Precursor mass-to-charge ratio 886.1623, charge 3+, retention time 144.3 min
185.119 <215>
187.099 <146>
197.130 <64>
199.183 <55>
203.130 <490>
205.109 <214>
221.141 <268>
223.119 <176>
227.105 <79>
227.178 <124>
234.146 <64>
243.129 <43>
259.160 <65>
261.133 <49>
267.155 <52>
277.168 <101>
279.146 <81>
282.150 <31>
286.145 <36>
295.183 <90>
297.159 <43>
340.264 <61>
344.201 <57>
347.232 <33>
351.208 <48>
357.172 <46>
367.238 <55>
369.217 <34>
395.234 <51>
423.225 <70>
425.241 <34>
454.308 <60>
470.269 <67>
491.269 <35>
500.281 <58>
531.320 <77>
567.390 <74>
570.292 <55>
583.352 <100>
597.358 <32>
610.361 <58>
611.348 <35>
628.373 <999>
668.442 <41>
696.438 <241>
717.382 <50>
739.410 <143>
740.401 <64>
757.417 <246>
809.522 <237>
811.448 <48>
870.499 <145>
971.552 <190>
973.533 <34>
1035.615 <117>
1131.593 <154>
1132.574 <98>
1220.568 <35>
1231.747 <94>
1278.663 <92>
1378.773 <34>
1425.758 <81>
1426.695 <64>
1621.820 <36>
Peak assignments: y6 = 628.373 | y7 = 757.417 | b7 = 696.438 | b8 = 809.522 | y9 = 971.552 | y10 = 1131.593 | y8 = 870.499 | y7-H2O = 739.410 | b2 = 227.178 | b10 = 1035.615 | b12 = 1231.747 | y11 = 1278.663 | int PE = 227.105 | y5 = 531.320 | b6 = 567.390 | int PEPV = 423.225 | y7-NH3 = 740.401 | y2 = 234.146 | int PV = 197.130 | b3 = 340.264 | y6-H2O = 610.361 | int PVF = 344.201 | a2 = 199.183 | int PPSL = 395.234 | a7 = 668.442 | int GVE = 286.145 | y14 = 1621.820 | y6-NH3 = 611.348 | int PVFF = 491.269 | y3 = 347.232 | int PPS = 282.150
Possible identities:
#1 LLLAGVEIPEPVFFC[Carbamidomethyl]TIEPPSLSK	0.99
Modifications: carbamidomethylation on C15
Error: +15.7 ppm
Bonds covered: 16 of 23
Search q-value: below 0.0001
Observed mass: 2655.465 Da
Order not fixed by the main ion series: A4-V6, P9-E10, P11-V12, P20-S21, S23-K24

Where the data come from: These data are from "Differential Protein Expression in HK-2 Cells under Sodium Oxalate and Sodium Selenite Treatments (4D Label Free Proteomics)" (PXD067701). This sample is of Homo sapiens origin. Experimental condition: strain: HK-2; material: cells. Protein digestion was performed with trypsin. Spectra were acquired by HCD fragmentation; the instrument was Q Exactive.